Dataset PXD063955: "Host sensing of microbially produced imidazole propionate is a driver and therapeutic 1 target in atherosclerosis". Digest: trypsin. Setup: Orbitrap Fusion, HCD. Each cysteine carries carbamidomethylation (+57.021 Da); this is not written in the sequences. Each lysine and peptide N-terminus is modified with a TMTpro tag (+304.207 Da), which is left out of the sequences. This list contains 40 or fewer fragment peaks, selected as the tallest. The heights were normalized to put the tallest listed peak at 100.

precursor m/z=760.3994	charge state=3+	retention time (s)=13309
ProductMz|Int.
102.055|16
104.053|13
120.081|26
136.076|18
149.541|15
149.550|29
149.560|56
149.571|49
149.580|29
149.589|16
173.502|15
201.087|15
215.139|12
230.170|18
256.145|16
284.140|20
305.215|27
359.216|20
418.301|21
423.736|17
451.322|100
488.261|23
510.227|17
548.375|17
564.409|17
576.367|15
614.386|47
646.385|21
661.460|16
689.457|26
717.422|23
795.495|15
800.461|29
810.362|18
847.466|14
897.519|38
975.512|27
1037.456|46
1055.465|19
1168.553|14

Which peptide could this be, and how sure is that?
CETDGTSILTPWYK - 99%

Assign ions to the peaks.
E immonium: 102.055
Y immonium: 136.076
cleaved tag: 305.215
y1: 451.322
y2: 614.386
y3: 800.461
b4: 810.362
y4: 897.519
b7-H2O: 1037.456
b7: 1055.465
b8: 1168.553

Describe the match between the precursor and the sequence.
-1.6 ppm, based on a calculated m/z of 760.4006.

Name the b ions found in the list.
b4, b7 and b8.

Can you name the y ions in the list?
y1, y2, y3 and y4.